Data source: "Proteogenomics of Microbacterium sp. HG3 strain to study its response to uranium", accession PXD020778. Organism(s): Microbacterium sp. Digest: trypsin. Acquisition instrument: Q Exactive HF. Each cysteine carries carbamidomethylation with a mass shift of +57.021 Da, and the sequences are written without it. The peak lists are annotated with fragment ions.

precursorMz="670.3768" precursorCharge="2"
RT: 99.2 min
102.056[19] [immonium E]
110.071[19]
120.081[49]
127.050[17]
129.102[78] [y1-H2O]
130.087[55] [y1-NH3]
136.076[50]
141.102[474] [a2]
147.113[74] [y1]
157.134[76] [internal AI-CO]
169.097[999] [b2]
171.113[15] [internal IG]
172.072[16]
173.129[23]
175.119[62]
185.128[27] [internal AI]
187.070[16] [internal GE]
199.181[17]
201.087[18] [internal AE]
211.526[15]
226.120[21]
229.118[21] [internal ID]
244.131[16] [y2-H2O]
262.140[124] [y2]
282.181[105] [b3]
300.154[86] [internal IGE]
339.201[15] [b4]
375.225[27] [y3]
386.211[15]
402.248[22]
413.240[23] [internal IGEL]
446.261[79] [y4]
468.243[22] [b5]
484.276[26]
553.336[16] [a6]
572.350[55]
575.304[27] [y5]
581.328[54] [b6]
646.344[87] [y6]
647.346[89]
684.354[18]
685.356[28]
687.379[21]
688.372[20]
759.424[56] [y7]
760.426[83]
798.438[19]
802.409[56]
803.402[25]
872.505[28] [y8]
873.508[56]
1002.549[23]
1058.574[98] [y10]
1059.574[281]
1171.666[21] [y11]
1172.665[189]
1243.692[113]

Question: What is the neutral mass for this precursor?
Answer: M = (m/z − 1.00728) × 2 = 1338.739 Da.

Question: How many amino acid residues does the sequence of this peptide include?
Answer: 13 residues in total.

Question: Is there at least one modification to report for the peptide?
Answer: The answer is no.

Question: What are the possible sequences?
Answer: PAIGELIAEAIDK
Assignment confidence: confident

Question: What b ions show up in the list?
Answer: b2, b3, b4, b5 and b6.